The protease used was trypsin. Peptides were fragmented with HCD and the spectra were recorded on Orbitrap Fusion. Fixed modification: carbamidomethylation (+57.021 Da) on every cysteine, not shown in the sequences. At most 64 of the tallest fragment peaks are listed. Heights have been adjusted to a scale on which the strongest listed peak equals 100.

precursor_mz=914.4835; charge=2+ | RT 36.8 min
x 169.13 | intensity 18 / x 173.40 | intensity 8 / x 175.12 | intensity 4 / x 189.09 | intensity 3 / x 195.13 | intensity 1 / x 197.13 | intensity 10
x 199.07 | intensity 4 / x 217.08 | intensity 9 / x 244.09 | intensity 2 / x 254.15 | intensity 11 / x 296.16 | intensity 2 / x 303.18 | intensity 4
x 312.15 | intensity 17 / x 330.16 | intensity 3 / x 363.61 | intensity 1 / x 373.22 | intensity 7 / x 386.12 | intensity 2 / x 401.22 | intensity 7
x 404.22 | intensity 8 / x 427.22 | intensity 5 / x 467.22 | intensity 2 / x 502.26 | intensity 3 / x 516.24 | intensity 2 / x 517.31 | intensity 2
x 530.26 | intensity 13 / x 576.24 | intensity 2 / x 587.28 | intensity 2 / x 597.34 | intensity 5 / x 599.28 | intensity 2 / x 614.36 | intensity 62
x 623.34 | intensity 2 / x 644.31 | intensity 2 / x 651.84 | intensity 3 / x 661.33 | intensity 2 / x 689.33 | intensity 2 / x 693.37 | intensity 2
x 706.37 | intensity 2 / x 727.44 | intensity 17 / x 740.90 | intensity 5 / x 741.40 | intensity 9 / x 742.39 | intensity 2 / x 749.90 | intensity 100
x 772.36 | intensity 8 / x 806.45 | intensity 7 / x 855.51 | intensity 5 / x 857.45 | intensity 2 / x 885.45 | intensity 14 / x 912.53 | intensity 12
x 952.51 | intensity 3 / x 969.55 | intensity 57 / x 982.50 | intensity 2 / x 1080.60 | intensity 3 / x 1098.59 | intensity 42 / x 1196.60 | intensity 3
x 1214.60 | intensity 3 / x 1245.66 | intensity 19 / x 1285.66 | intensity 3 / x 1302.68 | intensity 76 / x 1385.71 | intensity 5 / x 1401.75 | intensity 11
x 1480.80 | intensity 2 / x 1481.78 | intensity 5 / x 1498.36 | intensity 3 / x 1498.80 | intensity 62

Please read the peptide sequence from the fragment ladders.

The precursor ion at m/z 914.4835 carries charge 2+, so its neutral mass is 1826.952 Da.

y series, C-terminal end first, starting from the mass of water plus a proton (19.018):
y1 175.12: +156.10 = R
y2 303.18: +128.06 = Q
y3 404.22: +101.04 = T
y4 517.31: +113.09 = L/I
y5 614.36: +97.05 = P
y6 727.44: +113.08 = L/I
y7 855.51: +128.07 = Q
y8 912.53: +57.02 = G
y9 969.55: +57.02 = G
y10 1098.59: +129.04 = E
y11 1245.66: +147.07 = F
y12 1302.68: +57.02 = G
y13 1401.75: +99.07 = V
y14 1498.80: +97.05 = P
What is left from the last y ion to MH+: 329.16 = an unread stretch

The b series is read from the N-terminus and starts from a proton (1.007):
b2 217.08: +216.07 = a gap that could be D + T, or E + S
b3 330.16: +113.08 = L/I
b4 427.22: +97.06 = P
b? 1214.60: +787.38 = an unread stretch

The steps fix <216.07>LPVGFEGGQLPLTQR, where a mass stands for residues that they leave open. I and L are not distinguished.

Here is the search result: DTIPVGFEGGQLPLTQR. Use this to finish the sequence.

Gap 216.07 -> DT (216.075)
Total: 1826.953 Da calculated, 1826.952 Da from the precursor.

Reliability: very high
What each peak is: 169.13 = internal PV-CO, 175.12 = y1, 189.09 = a2, 197.13 = internal PV, 199.07 = b2-H2O, 217.08 = b2, 244.09 = internal EGG, 254.15 = internal PVG, 303.18 = y2, 312.15 = b3-H2O, 330.16 = b3, 401.22 = internal PVGF, 404.22 = y3, 427.22 = b4, 517.31 = y4, 530.26 = internal PVGFE, 587.28 = internal PVGFEG, 597.34 = y5-NH3, 614.36 = y5, 623.34 = y11++, 651.84 = y12++, 727.44 = y6, 740.90 = y14-H2O++, 741.40 = y14-NH3++, 749.90 = y14++, 806.45 = y15++, 855.51 = y7, 912.53 = y8, 952.51 = y9-NH3, 969.55 = y9, 1098.59 = y10, 1196.60 = b12-H2O, 1214.60 = b12, 1245.66 = y11, 1285.66 = y12-NH3, 1302.68 = y12, 1401.75 = y13, 1480.80 = y14-H2O, 1481.78 = y14-NH3, 1498.80 = y14